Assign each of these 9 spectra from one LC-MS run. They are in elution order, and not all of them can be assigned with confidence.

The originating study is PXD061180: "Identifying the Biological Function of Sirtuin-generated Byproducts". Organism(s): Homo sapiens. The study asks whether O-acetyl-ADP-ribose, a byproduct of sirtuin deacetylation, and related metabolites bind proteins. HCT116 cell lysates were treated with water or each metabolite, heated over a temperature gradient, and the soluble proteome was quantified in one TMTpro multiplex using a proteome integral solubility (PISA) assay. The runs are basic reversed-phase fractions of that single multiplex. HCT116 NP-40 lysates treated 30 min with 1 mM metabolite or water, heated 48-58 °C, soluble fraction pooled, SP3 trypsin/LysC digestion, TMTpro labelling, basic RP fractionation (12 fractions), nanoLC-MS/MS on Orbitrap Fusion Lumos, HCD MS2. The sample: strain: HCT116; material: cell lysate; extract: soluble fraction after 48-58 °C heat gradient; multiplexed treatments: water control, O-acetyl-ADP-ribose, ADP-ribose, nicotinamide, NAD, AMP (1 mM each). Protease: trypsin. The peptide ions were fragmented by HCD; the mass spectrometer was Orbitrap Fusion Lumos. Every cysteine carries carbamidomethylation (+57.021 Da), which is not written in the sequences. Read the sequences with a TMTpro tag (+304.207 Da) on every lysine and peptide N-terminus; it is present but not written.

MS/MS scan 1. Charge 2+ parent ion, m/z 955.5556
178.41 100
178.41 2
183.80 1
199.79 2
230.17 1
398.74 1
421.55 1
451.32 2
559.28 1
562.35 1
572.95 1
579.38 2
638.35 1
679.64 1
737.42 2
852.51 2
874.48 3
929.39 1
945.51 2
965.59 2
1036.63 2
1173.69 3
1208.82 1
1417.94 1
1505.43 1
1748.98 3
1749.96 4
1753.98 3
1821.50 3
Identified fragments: 451.32 [y1], 562.35 [y2-NH3], 579.38 [y2], 638.35 [b3], 737.42 [b4], 852.51 [y5], 874.48 [b5], 945.51 [b6], 965.59 [y6], 1036.63 [y7], 1173.69 [y8]
Candidates, best first:
#1 MTTVHAITATQK, probability 90%
Calculated monoisotopic mass: 1909.0952 Da; Explained intensity: 14%

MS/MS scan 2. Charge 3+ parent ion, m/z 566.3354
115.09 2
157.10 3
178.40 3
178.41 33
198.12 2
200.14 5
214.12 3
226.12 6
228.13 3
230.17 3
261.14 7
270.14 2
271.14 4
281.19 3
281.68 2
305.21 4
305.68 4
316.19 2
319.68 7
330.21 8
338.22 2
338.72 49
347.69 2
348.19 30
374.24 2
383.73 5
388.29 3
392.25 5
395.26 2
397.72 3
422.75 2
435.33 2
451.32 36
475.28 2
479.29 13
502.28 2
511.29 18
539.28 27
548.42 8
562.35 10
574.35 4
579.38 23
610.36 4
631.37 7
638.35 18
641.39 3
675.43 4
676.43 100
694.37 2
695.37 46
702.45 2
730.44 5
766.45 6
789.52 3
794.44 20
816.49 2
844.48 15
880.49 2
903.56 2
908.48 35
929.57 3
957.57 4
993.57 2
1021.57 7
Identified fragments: 157.10 [int(VG)], 198.12 [int(PQ-CO)], 200.14 [int(NL-CO)], 214.12 [int(VN)], 226.12 [int(PQ)], 228.13 [int(NL)], 271.14 [int(GVN)], 281.68 [y2-NH3(2+)], 305.21 [tag ion], 330.21 [y3-NH3(2+)], 338.72 [y3(2+)], 392.25 [b1], 395.26 [y4(2+)], 451.32 [y1], 475.28 [b2-CH4SO], 511.29 [a2], 539.28 [b2], 562.35 [y2-NH3], 574.35 [b3-CH4SO], 579.38 [y2], 610.36 [a3], 631.37 [b4-CH4SO], 638.35 [b3], 676.43 [y3], 695.37 [b4], 730.44 [b5-CH4SO], 766.45 [a5], 789.52 [y4], 794.44 [b5], 844.48 [b6-CH4SO], 880.49 [a6], 903.56 [y5], 908.48 [b6], 957.57 [b7-CH4SO], 993.57 [a7], 1021.57 [b7]
Candidates, best first:
#1 SM(ox)VGVNLPQK, probability 99%
Calculated monoisotopic mass: 1695.9839 Da; Explained intensity: 76%

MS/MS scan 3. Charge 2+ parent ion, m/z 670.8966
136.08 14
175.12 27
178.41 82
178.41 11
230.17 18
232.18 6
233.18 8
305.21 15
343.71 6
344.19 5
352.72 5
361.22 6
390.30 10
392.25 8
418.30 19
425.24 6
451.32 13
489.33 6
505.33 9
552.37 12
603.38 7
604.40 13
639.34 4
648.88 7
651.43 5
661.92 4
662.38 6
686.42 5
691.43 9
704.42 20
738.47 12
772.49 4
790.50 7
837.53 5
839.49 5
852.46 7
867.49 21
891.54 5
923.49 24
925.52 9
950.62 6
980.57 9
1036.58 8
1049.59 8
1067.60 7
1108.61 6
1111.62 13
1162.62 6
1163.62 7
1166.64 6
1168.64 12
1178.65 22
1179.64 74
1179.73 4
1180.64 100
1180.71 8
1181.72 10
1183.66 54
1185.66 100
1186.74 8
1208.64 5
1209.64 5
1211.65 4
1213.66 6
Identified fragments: 136.08 [Y immonium], 175.12 [y1], 305.21 [tag ion], 344.19 [y3-NH3], 361.22 [y3], 390.30 [a1], 418.30 [b1], 489.33 [b2], 603.38 [b3], 662.38 [precursor-NH3(2+)], 686.42 [b4-H2O], 704.42 [b4], 839.49 [a5], 852.46 [y7], 867.49 [b5], 923.49 [y8], 980.57 [b6], 1049.59 [b7-H2O], 1067.60 [b7]
Candidates, best first:
#1 LANTYISVR, probability 99%
Calculated monoisotopic mass: 1339.7784 Da; Explained intensity: 23%

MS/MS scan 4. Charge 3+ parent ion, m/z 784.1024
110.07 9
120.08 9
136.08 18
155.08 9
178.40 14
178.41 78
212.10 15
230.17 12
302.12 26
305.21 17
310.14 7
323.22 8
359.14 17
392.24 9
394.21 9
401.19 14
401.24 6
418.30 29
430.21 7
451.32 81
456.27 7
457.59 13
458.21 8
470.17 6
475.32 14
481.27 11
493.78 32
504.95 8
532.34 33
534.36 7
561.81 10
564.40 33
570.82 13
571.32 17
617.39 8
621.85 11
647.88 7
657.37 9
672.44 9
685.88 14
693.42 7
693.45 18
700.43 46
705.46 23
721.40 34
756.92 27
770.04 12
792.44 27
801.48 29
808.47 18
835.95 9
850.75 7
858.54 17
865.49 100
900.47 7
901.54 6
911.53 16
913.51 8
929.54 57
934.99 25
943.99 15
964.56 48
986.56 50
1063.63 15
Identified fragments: 155.08 [int(GP)], 212.10 [int(GGP)], 302.12 [int(PGM(ox))], 305.21 [tag ion], 359.14 [int(GPGM(ox))], 401.19 [int(PGM(ox)V)], 418.30 [b1], 451.32 [y1], 475.32 [b2], 532.34 [b3], 564.40 [y2], 672.44 [a5], 693.45 [y3], 700.43 [b5], 801.48 [b6], 808.47 [y4], 865.49 [y5], 901.54 [a7], 911.53 [b7-H2O], 929.54 [b7], 964.56 [y6], 986.56 [b8], 1063.63 [y7]
Candidates, best first:
#1 IGGPATQGPGM(ox)VVGDELK, probability 95%
Calculated monoisotopic mass: 2349.2859 Da; Explained intensity: 54%

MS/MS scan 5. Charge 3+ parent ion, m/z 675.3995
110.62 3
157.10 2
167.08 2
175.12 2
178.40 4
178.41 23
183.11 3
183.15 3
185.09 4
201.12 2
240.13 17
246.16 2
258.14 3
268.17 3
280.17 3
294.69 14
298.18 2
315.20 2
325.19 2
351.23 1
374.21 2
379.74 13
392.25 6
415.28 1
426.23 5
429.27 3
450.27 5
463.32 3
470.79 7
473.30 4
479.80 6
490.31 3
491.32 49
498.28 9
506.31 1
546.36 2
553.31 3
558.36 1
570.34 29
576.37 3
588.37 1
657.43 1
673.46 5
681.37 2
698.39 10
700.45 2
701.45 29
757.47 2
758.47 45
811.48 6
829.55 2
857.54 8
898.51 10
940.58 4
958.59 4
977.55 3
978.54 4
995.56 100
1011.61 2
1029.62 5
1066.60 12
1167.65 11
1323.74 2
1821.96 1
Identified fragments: 157.10 [int(GV)], 167.08 [int(PS-H2O)], 175.12 [y1], 183.11 [int(VT-H2O)], 185.09 [int(PS)], 201.12 [int(VT)], 240.13 [int(GVT-H2O)], 246.16 [y2], 258.14 [int(GVT)], 268.17 [int(PIG)], 280.17 [int(PSL-H2O)], 298.18 [int(PSL)], 325.19 [int(QPV)], 374.21 [y3], 392.25 [b1], 426.23 [int(PSLQ)], 463.32 [a2], 473.30 [b2-H2O], 491.32 [b2], 498.28 [y9(2+)], 553.31 [y5-NH3], 570.34 [y5], 588.37 [b3], 673.46 [a4], 681.37 [y6-NH3], 698.39 [y6], 701.45 [b4], 758.47 [b5], 811.48 [y7], 829.55 [a6], 857.54 [b6], 898.51 [y8], 940.58 [b7-H2O], 958.59 [b7], 977.55 [y9-H2O], 978.54 [y9-NH3], 995.56 [y9], 1011.61 [b8-H2O], 1029.62 [b8], 1066.60 [y10], 1167.65 [y11], 1323.74 [y13]
Candidates, best first:
#1 SVPIGVTAPSLQPVQAR, probability 99%
Calculated monoisotopic mass: 2023.1751 Da; Explained intensity: 81%

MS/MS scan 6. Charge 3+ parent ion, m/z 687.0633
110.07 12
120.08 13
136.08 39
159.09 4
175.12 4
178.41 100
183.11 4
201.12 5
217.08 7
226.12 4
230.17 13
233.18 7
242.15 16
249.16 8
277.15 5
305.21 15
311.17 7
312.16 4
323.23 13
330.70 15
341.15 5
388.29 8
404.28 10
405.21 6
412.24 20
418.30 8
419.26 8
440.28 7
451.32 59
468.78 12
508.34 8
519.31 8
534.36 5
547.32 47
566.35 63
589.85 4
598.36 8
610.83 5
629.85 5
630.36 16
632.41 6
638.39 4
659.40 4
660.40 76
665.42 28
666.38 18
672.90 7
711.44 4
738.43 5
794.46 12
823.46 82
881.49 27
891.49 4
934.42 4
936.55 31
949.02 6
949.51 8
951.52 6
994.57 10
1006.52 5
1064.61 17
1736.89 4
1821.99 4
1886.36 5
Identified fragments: 136.08 [Y immonium], 183.11 [int(LS-H2O)], 201.12 [int(LS)], 217.08 [int(SE)], 242.15 [int(QI)], 249.16 [int(IY-CO)], 277.15 [int(IY)], 305.21 [tag ion], 405.21 [int(QIY)], 419.26 [b1], 451.32 [y1], 547.32 [b2], 566.35 [y2], 632.41 [a3], 660.40 [b3], 665.42 [y3], 794.46 [y4], 823.46 [b4], 881.49 [y5], 936.55 [b5], 994.57 [y6], 1064.61 [b6]
Candidates, best first:
#1 NQIYIQLSEVDK isolated at M+1, probability 99%
Calculated monoisotopic mass: 2057.1654 Da; Explained intensity: 58%

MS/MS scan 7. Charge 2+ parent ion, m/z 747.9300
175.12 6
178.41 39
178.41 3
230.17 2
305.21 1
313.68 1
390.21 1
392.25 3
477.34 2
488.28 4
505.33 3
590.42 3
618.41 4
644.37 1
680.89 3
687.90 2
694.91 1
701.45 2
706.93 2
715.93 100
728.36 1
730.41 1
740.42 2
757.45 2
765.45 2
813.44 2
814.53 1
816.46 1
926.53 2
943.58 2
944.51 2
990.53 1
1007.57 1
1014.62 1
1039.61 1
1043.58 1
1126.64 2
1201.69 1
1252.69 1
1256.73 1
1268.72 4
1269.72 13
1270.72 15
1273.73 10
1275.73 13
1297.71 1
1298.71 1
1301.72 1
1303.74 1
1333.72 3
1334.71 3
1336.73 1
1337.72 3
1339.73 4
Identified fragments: 175.12 [y1], 305.21 [tag ion], 392.25 [b1], 477.34 [a2], 488.28 [y4], 505.33 [b2], 590.42 [a3], 618.41 [b3], 701.45 [b4-CH4SO], 715.93 [precursor-CH4SO(2+)], 730.41 [y6], 765.45 [b4], 813.44 [y7-CH4SO], 814.53 [b5-CH4SO], 926.53 [y8-CH4SO], 943.58 [b6-CH4SO], 990.53 [y8], 1007.57 [b6], 1014.62 [b7-CH4SO], 1039.61 [y9-CH4SO]
Candidates, best first:
#1 SIIM(ox)LEALER, probability 75%

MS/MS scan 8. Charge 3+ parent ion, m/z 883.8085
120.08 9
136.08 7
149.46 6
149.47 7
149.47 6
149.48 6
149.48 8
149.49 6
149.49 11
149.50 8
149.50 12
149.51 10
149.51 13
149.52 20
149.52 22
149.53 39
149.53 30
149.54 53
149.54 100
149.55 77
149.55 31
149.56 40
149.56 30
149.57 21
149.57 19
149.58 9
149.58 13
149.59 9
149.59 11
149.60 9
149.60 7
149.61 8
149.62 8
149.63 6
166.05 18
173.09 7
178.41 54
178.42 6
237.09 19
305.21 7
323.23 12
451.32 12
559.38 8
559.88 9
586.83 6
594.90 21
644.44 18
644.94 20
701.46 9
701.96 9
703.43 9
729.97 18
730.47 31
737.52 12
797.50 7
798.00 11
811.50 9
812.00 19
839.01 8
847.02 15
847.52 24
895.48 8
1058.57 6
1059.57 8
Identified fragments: 120.08 [F immonium], 136.08 [Y immonium], 166.05 [y1], 173.09 [y2-CH4SO], 237.09 [y2], 305.21 [tag ion], 559.38 [b5(2+)], 559.88 [b5(2+) isotope], 594.90 [b6(2+)], 644.44 [b7(2+)], 644.94 [b7(2+) isotope], 701.46 [b8(2+)], 701.96 [b8(2+) isotope], 729.97 [b9(2+)], 730.47 [b9(2+) isotope], 737.52 [b1], 811.50 [b10(2+)], 847.02 [b11(2+)], 847.52 [b11(2+) isotope]
Candidates, best first:
#1 KPVIAAVNGYAFGGGCELAM(ox), probability 90%
Calculated monoisotopic mass: 2648.3952 Da; Explained intensity: 25%

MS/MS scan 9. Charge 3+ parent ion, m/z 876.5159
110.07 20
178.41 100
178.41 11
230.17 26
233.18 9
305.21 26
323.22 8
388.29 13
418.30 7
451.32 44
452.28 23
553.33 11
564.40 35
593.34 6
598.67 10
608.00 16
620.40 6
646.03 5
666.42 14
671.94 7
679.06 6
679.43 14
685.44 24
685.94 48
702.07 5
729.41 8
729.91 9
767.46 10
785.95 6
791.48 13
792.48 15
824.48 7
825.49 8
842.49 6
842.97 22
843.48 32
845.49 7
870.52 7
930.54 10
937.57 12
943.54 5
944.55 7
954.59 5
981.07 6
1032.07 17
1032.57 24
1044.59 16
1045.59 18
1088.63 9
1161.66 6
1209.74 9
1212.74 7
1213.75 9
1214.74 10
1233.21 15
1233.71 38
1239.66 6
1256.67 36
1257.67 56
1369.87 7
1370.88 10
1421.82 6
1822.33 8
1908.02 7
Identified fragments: 305.21 [tag ion], 451.32 [y1], 452.28 [b1], 553.33 [b2], 564.40 [y2], 666.42 [b3], 679.43 [y3], 685.44 [b7(2+)], 685.94 [b7(2+) isotope], 767.46 [b4], 791.48 [b9(2+)], 824.48 [b5], 825.49 [b5 isotope], 842.49 [y4], 937.57 [b6], 943.54 [y5], 944.55 [y5 isotope], 1044.59 [y6], 1045.59 [y6 isotope], 1256.67 [y8], 1257.67 [y8 isotope], 1369.87 [b7], 1370.88 [b7 isotope]
Candidates, best first:
#1 FTLTGLKPDTTYDIK isolated at M+2, probability 99%
Calculated monoisotopic mass: 2624.5247 Da; Explained intensity: 45%